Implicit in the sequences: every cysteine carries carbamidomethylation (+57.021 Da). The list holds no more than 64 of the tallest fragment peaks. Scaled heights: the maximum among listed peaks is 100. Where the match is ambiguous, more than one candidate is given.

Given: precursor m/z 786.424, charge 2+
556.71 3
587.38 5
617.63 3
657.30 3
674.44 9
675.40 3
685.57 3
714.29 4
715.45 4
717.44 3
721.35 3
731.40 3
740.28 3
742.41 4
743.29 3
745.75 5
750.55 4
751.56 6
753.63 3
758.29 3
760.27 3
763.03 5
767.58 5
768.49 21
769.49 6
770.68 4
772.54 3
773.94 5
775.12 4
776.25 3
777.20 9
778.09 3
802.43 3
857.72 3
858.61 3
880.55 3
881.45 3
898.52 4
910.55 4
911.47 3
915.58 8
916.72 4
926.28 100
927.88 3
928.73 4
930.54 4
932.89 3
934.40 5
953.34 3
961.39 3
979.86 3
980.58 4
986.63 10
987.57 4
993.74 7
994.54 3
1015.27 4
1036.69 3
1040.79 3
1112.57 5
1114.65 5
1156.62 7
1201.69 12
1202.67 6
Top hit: SPSVSQAQLSGELLR
Certainty: 99%
Modifications: none | Elemental formula: C66H114N20O24 | Calculated monoisotopic mass: 1570.8315 Da | Share of listed intensity explained: 25% | Cleavages seen: 6 of 14 | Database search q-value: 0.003 | Protein match: Uncharacterized protein (CHLRE_10g428050v5, A0A2K3D9M9) | Protein positions: 22-36 | Taxon: Chlamydomonas reinhardtii | Cleavage: one end was not made by the enzyme | Residues whose order the peaks leave open: S1-V4, Q8-L9, G11-R15
Interpreted peaks: y5+ (587.38); y6+ (674.44); y6+ iso1 (675.40); b8-NH3+ (768.49); parent-H2O++ (777.20); b9-H2O+ (880.55); y8+ (915.58); y8+ iso1 (916.72); y9+ (986.63); y9+ iso1 (987.57); y10+ (1114.65); y11+ (1201.69); y11+ iso1 (1202.67)

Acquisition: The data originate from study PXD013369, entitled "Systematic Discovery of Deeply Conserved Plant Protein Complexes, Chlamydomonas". The sample derives from Chlamydomonas reinhardtii. Conditions of this sample: run type: fraction series; material: whole cells; fraction: 50. enzyme=trypsin. Fragment ions were generated by CID. The fragment scans are low resolution (about ±0.5 m/z).